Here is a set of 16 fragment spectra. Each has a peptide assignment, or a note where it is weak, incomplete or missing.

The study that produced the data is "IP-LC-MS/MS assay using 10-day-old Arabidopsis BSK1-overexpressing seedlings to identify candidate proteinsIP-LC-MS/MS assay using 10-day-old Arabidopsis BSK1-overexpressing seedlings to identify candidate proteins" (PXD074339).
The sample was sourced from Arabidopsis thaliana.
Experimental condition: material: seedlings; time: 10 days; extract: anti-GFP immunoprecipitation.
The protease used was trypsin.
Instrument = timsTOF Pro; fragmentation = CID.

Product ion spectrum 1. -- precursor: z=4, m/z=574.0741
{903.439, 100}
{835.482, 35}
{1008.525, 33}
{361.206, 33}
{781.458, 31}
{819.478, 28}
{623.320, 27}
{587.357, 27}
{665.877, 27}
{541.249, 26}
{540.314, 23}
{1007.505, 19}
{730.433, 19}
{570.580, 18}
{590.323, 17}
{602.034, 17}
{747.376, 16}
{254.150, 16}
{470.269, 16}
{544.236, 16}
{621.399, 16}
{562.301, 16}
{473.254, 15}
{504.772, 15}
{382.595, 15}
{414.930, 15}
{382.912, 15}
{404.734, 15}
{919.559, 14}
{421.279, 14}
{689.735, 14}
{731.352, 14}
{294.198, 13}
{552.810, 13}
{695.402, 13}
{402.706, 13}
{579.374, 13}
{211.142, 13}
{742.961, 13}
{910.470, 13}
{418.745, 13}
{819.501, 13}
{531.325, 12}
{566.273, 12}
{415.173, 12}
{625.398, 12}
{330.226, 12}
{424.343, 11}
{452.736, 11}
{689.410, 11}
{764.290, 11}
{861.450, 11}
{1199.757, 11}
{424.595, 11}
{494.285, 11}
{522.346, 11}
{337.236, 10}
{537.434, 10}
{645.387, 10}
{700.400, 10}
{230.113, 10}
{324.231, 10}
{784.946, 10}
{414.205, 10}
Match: DLKEHVIKPIIPEKYLDDK
Estimated confidence: 90%
Not ruled out: nothing close
Cleavages seen: 7 of 18
Residues whose order the peaks leave open: D1-H5, V6-I7, P9-I10, E13-Y15, L16-K19
Identified fragments:
587.36 b10²⁺
602.03 b15³⁺
623.32 b5
665.88 y11²⁺
835.48 b7
910.47 y7
1007.51 y8

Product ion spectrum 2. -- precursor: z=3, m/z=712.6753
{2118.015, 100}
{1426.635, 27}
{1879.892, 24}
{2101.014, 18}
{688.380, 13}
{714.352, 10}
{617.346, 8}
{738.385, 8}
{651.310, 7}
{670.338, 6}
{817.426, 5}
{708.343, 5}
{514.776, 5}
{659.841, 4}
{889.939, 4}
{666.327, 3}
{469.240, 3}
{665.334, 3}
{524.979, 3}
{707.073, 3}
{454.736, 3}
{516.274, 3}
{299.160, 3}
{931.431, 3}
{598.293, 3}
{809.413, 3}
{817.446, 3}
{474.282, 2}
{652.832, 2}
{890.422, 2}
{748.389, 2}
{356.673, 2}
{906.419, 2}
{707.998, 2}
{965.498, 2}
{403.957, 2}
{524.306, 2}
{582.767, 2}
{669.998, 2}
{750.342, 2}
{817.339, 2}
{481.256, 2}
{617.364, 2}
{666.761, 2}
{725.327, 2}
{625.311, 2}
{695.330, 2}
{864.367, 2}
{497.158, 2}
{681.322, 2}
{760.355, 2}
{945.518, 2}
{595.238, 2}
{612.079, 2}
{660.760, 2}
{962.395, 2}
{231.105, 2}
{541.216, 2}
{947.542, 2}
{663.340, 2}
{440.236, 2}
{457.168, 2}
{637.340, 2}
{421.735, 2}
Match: QKTEDETEETKEATVNQR
Estimated confidence: 90%
Not ruled out: nothing close
Cleavages seen: 7 of 17
Residues whose order the peaks leave open: T3-T7, E8-T10, T14-R18
Identified fragments:
469.24 b4-H2O
514.78 y9-H2O²⁺
617.35 y5
651.31 b11-H2O²⁺
652.83 y11²⁺
670.00 y17³⁺
688.38 y6
760.36 b13²⁺
817.43 y7
931.43 y16-H2O²⁺
945.52 y8
1879.89 y16

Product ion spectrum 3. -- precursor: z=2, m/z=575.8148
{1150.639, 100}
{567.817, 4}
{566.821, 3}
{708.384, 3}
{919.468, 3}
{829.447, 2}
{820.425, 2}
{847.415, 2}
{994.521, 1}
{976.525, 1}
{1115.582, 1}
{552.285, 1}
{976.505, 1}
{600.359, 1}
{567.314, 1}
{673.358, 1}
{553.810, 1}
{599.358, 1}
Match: LTVERETFR
Estimated confidence: 90%
Not ruled out: nothing close
Cleavages seen: 4 of 8
Residues whose order the peaks leave open: L1-E4, E6-T7
Identified fragments:
552.29 y4
566.82 p-H2O²⁺
567.31 p-NH3²⁺
599.36 b5
708.38 y5
829.45 b7
919.47 y7-NH3
976.51 b8

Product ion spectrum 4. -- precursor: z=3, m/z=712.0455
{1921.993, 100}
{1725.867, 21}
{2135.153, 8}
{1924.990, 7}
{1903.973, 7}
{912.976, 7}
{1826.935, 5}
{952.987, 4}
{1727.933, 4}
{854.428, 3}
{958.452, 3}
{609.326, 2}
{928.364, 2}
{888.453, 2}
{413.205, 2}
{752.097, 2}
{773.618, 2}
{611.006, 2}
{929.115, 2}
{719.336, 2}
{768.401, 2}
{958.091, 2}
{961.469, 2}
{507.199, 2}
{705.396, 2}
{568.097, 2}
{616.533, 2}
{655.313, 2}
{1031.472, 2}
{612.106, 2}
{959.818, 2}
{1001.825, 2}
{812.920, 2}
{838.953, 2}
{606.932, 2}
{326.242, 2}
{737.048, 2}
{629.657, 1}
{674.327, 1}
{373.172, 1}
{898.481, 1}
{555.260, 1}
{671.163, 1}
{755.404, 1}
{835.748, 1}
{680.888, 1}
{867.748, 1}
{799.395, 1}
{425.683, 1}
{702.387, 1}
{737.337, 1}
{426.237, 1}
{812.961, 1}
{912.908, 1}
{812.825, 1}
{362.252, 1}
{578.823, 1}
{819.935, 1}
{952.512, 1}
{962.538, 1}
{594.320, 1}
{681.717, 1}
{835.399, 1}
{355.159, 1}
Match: VLPVTDNQLEFC(+57.02)KEVSKK
Estimated confidence: 90%
Not ruled out: nothing close
Cleavages seen: 6 of 17
Residues whose order the peaks leave open: V1-L2, N7-V15, S16-K18
Identified fragments:
362.25 y3
655.31 internal-PVTDNQ
755.40 y12²⁺
812.92 y13²⁺
854.43 y14-H2O²⁺
912.98 y15²⁺
952.51 y16-H2O²⁺
952.99 y16-NH3²⁺
962.54 b9-H2O
1725.87 y14
1903.97 y16-H2O
1921.99 y16

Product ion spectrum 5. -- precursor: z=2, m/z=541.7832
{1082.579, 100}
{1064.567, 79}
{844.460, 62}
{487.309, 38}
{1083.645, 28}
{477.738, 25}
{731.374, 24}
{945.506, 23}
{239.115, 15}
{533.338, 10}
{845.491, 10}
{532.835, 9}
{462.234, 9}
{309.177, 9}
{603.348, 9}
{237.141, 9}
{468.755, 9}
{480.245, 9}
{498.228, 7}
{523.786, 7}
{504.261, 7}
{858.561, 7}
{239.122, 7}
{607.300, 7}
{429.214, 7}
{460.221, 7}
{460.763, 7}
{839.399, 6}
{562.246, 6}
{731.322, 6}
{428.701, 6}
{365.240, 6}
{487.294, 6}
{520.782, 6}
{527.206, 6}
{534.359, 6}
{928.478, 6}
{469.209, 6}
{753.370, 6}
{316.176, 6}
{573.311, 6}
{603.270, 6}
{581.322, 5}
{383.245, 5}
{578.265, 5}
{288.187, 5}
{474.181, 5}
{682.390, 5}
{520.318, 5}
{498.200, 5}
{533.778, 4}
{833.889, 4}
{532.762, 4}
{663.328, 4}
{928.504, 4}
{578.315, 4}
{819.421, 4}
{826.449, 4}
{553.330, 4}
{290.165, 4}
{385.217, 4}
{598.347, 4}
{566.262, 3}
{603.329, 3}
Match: HTLEDSRPK
Estimated confidence: 99%
Not ruled out: nothing close
Cleavages seen: 5 of 8
Residues whose order the peaks leave open: E4-D5, S6-R7, P8-K9
Identified fragments:
239.12 b2
383.25 y3-NH3
460.22 b8-NH3²⁺
487.29 y4
578.27 b5-H2O
731.37 y6
826.45 y7-H2O
839.40 b7
844.46 y7
928.48 y8-NH3
945.51 y8

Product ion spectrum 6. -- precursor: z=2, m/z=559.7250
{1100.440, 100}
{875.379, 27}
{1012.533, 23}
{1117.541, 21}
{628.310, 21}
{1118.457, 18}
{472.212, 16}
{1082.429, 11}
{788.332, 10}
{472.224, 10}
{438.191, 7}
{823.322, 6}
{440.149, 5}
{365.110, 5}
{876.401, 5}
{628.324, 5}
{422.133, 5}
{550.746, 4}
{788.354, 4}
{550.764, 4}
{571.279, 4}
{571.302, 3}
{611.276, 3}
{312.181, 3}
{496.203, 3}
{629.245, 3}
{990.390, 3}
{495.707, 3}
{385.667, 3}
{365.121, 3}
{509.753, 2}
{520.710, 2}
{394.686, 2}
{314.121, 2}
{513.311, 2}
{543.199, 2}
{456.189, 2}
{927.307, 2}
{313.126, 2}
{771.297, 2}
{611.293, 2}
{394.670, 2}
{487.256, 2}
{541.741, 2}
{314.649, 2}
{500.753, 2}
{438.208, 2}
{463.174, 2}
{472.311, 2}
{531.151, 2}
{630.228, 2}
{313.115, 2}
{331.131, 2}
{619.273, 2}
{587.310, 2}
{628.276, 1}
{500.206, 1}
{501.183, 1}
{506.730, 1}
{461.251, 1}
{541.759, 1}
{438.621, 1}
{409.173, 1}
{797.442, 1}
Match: QDSC(+57.02)GVC(+57.02)HR
Estimated confidence: 99%
Not ruled out: nothing close
Cleavages seen: 7 of 8
Residues whose order the peaks leave open: H8-R9
Identified fragments:
312.18 y2
313.12 b3-H2O
314.65 y5²⁺
331.13 b3
394.67 y6²⁺
438.19 y7²⁺
472.21 y3
495.71 y8²⁺
531.15 b5-NH3
571.28 y4
611.28 y5-NH3
628.31 y5
629.25 b6-H2O
630.23 b6-NH3
771.30 y6-NH3
788.33 y6
875.38 y7
927.31 b8-NH3
990.39 y8
1118.46 p

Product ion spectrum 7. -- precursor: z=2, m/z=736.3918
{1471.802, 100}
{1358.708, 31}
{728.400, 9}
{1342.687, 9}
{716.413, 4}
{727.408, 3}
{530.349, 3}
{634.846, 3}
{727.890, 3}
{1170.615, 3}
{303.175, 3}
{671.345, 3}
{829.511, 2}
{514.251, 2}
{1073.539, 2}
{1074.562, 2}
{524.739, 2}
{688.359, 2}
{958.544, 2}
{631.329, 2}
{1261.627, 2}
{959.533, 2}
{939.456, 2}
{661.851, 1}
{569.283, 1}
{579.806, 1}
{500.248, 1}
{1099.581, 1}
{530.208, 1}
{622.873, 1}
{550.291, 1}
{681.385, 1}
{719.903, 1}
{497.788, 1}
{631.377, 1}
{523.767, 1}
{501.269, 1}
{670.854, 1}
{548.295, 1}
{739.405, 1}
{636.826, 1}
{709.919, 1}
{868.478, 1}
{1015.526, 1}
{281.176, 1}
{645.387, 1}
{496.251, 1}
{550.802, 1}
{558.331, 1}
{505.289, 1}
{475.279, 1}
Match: IPSTDEIADRINK
Estimated confidence: 99%
Not ruled out: nothing close
Cleavages seen: 7 of 12
Residues whose order the peaks leave open: S3-D5, R10-K13
Identified fragments:
496.25 b5-H2O
514.25 b5
530.35 y4
631.33 y11²⁺
645.39 y5
670.85 y12-H2O²⁺
671.35 y12-NH3²⁺
716.41 y6
727.89 p-NH3²⁺
829.51 y7
958.54 y8
1261.63 y11
1358.71 y12

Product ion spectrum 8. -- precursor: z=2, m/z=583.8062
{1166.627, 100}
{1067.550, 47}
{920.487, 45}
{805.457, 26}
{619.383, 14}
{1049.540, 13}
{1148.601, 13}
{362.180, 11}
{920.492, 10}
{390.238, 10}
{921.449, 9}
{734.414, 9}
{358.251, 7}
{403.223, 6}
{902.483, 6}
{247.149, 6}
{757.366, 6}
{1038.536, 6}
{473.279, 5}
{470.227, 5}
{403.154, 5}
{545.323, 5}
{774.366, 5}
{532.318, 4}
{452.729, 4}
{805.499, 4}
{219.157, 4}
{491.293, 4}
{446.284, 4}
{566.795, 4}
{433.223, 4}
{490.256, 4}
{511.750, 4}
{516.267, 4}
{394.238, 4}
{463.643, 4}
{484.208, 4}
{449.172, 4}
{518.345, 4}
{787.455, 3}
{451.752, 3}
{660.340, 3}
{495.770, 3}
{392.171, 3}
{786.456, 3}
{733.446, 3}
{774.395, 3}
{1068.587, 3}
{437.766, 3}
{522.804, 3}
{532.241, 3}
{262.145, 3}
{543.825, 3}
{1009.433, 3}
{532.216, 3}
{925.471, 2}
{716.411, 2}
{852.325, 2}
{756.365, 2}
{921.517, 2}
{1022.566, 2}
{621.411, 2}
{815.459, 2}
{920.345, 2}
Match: VFDADTKKDK
Estimated confidence: 99%
Not ruled out: nothing close
Cleavages seen: 8 of 9
Residues whose order the peaks leave open: D9-K10
Identified fragments:
247.15 b2
262.15 y2
358.25 internal-TKK
362.18 b3
390.24 y3
403.15 internal-DADT
403.22 y7²⁺
449.17 internal-FDAD
473.28 internal-DTKK
518.35 y4
619.38 y5
716.41 y6-H2O
734.41 y6
787.46 y7-H2O
805.46 y7
902.48 y8-H2O
920.49 y8
1049.54 y9-H2O
1067.55 y9
1166.63 p

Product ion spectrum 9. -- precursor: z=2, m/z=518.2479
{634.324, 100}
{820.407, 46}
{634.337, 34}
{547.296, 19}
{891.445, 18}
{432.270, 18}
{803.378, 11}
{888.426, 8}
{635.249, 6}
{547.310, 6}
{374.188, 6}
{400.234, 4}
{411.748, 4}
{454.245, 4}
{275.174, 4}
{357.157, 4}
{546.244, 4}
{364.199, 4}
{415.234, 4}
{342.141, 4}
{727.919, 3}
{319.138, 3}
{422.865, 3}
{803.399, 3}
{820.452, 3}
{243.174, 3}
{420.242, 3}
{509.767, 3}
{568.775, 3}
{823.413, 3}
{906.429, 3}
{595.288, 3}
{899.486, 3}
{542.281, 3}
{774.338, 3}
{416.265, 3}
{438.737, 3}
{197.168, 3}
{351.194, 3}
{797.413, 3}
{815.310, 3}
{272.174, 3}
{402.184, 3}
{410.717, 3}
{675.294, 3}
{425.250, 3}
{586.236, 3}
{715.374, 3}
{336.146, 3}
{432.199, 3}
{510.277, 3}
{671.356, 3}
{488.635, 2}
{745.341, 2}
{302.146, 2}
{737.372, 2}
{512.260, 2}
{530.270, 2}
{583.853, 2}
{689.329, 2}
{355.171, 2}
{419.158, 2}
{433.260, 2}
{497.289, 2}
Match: SGAWSDIGSR
Estimated confidence: 90%
Not ruled out: nothing close
Cleavages seen: 4 of 9
Protein match: Probable protein phosphatase 2C 22 (At2g25620, Q9SLA1)
Protein positions: 90-99
Residues whose order the peaks leave open: S1-G2, D6-R10
Identified fragments:
374.19 a4
402.18 b4
415.23 y4-NH3
547.30 y5
586.24 b6-H2O
634.32 y6
803.38 y7-NH3
820.41 y7
891.45 y8

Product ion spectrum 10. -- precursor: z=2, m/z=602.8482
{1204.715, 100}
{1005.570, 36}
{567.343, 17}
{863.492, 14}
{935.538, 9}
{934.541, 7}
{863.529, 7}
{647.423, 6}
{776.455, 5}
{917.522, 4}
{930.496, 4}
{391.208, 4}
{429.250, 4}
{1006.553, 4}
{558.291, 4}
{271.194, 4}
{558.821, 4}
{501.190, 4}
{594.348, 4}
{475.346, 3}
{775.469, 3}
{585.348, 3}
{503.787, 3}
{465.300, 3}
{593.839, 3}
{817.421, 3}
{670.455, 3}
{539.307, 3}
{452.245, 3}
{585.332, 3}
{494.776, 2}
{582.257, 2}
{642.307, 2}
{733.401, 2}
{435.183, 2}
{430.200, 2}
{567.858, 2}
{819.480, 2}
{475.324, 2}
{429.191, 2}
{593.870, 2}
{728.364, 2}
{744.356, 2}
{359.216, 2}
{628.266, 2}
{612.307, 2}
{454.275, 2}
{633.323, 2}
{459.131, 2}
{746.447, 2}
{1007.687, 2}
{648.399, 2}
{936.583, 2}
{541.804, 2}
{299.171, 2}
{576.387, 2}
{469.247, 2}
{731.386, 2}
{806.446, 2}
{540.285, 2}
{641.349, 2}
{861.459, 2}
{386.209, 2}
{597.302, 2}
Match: AKAASEATSLKK
Estimated confidence: 99%
Not ruled out: nothing close
Cleavages seen: 10 of 11
Residues whose order the peaks leave open: none
Identified fragments:
429.25 b5
475.32 y4
494.78 y10-NH3²⁺
540.29 b6-H2O
558.29 b6
558.82 y11-NH3²⁺
567.34 y11²⁺
576.39 y5
593.84 p-H2O²⁺
594.35 p-NH3²⁺
612.31 b7-NH3
647.42 y6
776.46 y7
817.42 b9
863.49 y8
930.50 b10
934.54 y9
935.54 y9 M+1
1005.57 y10

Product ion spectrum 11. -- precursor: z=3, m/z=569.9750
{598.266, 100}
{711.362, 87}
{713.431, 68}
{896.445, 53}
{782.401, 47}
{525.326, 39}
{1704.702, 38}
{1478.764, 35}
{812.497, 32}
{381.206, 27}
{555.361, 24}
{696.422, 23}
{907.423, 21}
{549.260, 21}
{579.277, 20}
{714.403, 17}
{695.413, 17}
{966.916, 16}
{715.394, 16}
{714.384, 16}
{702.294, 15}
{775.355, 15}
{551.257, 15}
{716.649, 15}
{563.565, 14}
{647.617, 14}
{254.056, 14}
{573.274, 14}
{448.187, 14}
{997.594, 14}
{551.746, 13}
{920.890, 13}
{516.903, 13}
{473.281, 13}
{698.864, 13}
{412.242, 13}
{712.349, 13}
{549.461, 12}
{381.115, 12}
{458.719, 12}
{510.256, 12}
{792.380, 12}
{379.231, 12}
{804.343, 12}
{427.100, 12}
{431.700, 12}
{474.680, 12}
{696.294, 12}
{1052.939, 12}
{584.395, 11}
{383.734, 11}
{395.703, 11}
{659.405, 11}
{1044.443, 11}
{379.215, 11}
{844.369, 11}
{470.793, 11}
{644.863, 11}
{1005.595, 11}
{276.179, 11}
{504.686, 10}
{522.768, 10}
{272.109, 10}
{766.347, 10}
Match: LVVKDSAVNAIC(+57.02)YGAK
Estimated confidence: 90%
Not ruled out: nothing close
Cleavages seen: 6 of 15
Residues whose order the peaks leave open: L1-V3, K4-D5, S6-A7, I11-K16
Identified fragments:
555.36 b5
698.86 y13²⁺
711.36 y6
713.43 b7
782.40 y7
812.50 b8
896.45 y8
997.59 b10
1478.76 y14-NH3

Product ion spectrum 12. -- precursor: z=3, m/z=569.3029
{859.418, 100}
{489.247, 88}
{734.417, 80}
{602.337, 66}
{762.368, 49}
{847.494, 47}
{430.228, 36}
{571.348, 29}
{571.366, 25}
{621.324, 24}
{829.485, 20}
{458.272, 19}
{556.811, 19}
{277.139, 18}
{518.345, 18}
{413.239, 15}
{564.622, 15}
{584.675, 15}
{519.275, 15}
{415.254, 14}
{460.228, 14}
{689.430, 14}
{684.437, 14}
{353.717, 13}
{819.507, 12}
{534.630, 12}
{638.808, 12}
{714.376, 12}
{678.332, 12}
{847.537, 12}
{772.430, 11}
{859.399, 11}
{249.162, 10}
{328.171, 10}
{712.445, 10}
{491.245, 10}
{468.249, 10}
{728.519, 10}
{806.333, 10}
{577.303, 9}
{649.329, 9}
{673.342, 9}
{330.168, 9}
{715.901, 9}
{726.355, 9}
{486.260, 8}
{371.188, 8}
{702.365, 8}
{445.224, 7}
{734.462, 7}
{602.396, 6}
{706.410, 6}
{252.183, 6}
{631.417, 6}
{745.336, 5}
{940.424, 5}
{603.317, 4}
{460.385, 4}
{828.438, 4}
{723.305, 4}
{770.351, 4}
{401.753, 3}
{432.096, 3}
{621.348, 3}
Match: YIKSELLPC(+57.02)LGAADR
Estimated confidence: 90%
Not ruled out: nothing close
Cleavages seen: 6 of 14
Residues whose order the peaks leave open: Y1-E5, G11-R15
Identified fragments:
249.16 a2
330.17 internal-SEL
415.25 b7-H2O²⁺
489.25 y5
602.34 y6
603.32 b5-H2O
621.32 b5
734.42 b6
745.34 y7-NH3
762.37 y7
819.51 a7
829.49 b7-H2O
847.49 b7
859.42 y8

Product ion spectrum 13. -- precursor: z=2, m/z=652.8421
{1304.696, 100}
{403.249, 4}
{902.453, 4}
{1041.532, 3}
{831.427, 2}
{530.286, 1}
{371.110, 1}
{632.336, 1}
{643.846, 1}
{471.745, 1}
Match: VFRPAMEEGIR
Estimated confidence: 60%
Not ruled out: anything else [40%]
Identified fragments:
403.25 b3
643.85 p-H2O²⁺
831.43 b7
902.45 y8
1041.53 y9-NH3

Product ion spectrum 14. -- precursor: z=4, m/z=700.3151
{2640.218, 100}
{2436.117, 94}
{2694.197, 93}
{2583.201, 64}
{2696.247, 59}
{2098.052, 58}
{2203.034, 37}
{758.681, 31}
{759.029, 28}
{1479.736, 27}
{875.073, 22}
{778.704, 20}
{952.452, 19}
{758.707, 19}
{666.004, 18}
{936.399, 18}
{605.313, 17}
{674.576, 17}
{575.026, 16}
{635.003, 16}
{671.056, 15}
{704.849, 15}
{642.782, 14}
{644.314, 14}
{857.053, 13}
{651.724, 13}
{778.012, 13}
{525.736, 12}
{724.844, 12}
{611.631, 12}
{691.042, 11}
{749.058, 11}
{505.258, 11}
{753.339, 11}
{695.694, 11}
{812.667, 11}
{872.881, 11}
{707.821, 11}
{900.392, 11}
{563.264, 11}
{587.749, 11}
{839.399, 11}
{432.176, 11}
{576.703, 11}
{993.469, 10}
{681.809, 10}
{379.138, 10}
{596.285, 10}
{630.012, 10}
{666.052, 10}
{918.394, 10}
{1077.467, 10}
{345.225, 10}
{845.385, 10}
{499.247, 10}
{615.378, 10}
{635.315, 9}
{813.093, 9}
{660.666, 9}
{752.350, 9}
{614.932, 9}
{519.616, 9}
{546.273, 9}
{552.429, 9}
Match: TGGFYAC(+57.02)NRYEAAKQEGLYDEAER
Estimated confidence: 90%
Not ruled out: nothing close
Cleavages seen: 6 of 23
Protein match: Probable E3 ubiquitin-protein ligase ARI5 (ARI5, Q8L829)
Protein positions: 331-354
Residues whose order the peaks leave open: T1-G2, Y5-E11, A13-E16, G17-R24
Identified fragments:
563.26 internal-NRYE
704.85 y12²⁺
952.45 y8
1479.74 y13
2436.12 y20
2583.20 y21
2640.22 y22

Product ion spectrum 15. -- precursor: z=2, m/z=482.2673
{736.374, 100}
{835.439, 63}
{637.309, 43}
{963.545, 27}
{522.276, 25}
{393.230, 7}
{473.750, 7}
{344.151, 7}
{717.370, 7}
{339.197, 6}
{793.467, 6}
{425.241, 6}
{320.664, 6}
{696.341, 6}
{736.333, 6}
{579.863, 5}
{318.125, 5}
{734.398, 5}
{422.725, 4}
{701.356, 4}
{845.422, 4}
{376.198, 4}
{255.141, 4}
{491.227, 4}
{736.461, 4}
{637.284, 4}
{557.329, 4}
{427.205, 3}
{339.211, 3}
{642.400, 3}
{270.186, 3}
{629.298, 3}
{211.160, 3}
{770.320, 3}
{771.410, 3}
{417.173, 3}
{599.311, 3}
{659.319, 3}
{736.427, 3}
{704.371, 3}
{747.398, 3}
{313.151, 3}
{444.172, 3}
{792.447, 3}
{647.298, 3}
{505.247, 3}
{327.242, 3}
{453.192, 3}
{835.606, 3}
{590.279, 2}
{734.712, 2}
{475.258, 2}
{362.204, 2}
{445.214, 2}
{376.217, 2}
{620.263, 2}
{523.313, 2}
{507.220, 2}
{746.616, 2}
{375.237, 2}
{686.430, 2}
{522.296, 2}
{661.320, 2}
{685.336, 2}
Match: KVVDEFAR
Estimated confidence: 99%
Not ruled out: nothing close
Cleavages seen: 5 of 7
Residues whose order the peaks leave open: F6-R8
Identified fragments:
327.24 b3
344.15 internal-VDE
376.20 y3-NH3
393.23 y3
425.24 b4-NH3
473.75 p-NH3²⁺
505.25 y4-NH3
522.28 y4
620.26 y5-NH3
637.28 y5
701.36 b6-NH3
736.37 y6
771.41 b7-H2O
835.44 y7

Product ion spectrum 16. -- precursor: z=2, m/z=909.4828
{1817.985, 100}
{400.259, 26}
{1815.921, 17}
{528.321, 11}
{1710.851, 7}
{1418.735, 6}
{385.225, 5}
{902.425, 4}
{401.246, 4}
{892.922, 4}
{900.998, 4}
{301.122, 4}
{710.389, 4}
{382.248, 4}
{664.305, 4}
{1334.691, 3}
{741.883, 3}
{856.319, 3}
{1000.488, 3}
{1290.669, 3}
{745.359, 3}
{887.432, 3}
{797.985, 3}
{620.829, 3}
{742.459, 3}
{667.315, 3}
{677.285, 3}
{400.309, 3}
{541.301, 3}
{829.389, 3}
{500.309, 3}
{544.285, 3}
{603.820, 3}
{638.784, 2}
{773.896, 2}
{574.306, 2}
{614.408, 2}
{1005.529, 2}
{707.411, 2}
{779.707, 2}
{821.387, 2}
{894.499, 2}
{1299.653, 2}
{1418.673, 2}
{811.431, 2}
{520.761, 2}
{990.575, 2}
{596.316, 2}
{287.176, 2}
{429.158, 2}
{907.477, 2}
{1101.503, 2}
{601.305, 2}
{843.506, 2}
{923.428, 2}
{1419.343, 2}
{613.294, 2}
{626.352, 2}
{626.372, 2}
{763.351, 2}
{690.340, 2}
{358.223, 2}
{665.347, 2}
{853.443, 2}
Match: ASKLPESDFTTLPNGLK
Estimated confidence: 90%
Not ruled out: nothing close
Cleavages seen: 7 of 16
Residues whose order the peaks leave open: A1-K3, P5-E6, S7-D8, T11-L12, P13-K17
Identified fragments:
287.18 b3
382.25 b4-H2O
400.26 b4
528.32 y5
626.35 b6
742.46 y7
843.51 y8
901.00 p-NH3²⁺
990.58 y9
1290.67 b12
1418.74 y13
1817.99 p